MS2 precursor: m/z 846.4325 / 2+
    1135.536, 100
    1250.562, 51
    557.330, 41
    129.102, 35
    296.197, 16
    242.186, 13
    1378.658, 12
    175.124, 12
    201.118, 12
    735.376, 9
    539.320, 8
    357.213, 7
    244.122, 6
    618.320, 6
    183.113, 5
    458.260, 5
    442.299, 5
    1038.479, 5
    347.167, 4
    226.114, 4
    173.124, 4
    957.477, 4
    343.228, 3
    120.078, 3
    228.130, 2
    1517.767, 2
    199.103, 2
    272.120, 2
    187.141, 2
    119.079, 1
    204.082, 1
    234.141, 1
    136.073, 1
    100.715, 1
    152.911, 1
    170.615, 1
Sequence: VTIKDPSTDQFLGDR - secure, 99%
Mods: none
Calculated mass: 1690.8526 Da
Precursor mass error: -1.3 ppm
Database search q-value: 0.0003
Order not shown by the fragments: V1-I3, S7-D9, Q10-L12, G13-D14
Annotated peaks:
  1135.536 y10
  1250.562 y11
  557.330 b5
  296.197 b3-H2O
  242.186 internal-IK
  1378.658 y12
  735.376 y6
  539.320 b5-H2O
  357.213 internal-IKD
  183.113 b2-H2O
  458.260 internal-TIKD
  442.299 b4
  1038.479 y9
  347.167 y3
  957.477 b9
  1517.767 b14

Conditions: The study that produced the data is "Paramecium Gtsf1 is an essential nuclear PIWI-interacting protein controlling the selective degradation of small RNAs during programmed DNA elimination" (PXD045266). Biological source: Paramecium triaurelia. Experimental condition: strain: 51; material: whole cells; time: about 1.5 h before onset of autogamy; extract: anti-FLAG immunoprecipitation. The protein sample was treated with trypsin for digestion. Which instrument? LTQ Orbitrap Elite.